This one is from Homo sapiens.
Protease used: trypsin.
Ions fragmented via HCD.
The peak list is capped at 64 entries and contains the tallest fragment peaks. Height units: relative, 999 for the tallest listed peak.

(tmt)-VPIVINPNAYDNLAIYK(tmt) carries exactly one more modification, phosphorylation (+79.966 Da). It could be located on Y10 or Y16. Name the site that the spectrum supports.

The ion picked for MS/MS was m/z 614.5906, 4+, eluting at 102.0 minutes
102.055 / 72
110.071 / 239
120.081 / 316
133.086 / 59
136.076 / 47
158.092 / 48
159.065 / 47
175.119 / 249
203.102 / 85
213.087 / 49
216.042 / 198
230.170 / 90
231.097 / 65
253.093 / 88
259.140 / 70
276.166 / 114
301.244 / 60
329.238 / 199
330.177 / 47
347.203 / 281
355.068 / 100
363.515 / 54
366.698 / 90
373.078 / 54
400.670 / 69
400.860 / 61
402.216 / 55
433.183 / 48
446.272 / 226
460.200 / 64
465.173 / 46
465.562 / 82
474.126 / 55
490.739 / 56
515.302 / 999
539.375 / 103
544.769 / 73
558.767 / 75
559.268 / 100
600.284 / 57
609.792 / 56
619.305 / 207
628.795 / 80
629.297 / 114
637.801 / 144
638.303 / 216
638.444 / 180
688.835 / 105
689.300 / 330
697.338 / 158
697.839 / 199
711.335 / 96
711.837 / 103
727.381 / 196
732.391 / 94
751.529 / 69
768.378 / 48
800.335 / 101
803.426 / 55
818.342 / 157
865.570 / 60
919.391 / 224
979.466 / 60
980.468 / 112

There is a fit between y3++ at 366.698, y2+ at 619.305 and y3+ at 732.391 and Y16, and none between y3++ at 366.698, y2+ at 619.305 and y3+ at 732.391 and Y10. It sits on Y16: (tmt)-VPIVINPNAYDNLAIY(ph)K(tmt).

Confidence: 99%
Peak assignments:
- y2+, 619.305
- y3+, 732.391
- y3++, 366.698
- y4+, 803.426
- y4++, 402.216
- b1+, 329.238
- b3+, 539.375
- b4+, 638.444
- b5+, 751.529
- b6+, 865.570
- a1+, 301.244
- Imm-Y, 136.076
- Imm-Y(ph), 216.042
- tag ion, 230.170